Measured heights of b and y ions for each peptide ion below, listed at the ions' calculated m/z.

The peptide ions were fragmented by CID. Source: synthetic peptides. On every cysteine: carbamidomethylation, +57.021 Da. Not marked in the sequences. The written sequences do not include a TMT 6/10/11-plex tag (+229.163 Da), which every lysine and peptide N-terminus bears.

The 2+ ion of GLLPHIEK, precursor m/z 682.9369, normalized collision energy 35
287.19;7 = b1
376.28;16 = y1
378.23;2 = y4++
400.28;37 = b2
426.76;2 = y5++
505.32;18 = y2
513.36;62 = b3
610.41;1 = b4
618.40;17 = y3
747.47;10 = b5
755.46;7 = y4
852.51;100 = y5
860.56;9 = b6
965.60;11 = y6
989.60;12 = b7
1078.68;2 = y7

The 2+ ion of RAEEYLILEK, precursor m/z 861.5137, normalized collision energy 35
376.28;95 = y1
386.27;27 = b1
439.73;2 = b5++
457.31;12 = b2
496.27;5 = b6++
505.32;46 = y2
552.82;11 = b7++
586.35;51 = b3
609.36;9 = b8++
618.40;76 = y3
633.36;10 = y8++
668.88;1 = y9++
673.88;19 = b9++
715.39;74 = b4
731.49;44 = y4
844.57;89 = y5
878.46;11 = b5
991.54;28 = b6
1007.63;76 = y6
1104.63;52 = b7
1136.68;47 = y7
1217.71;38 = b8
1265.72;10 = y8
1336.76;49 = y9
1346.75;100 = b9

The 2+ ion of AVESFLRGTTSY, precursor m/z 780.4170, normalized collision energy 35
269.11;4 = y2
301.21;38 = b1
399.21;6 = y7++
400.28;30 = b2
516.81;54 = b7++
528.23;8 = y5
529.32;60 = b3
545.32;6 = b8++
595.84;8 = b9++
616.35;22 = b4
646.36;20 = b10++
684.33;14 = y6
689.88;56 = b11++
763.42;52 = b5
797.42;12 = y7
876.50;50 = b6
944.48;18 = y8
1031.52;100 = y9
1032.60;8 = b7
1160.56;62 = y10
1190.67;4 = b9
1259.63;70 = y11
1291.72;2 = b10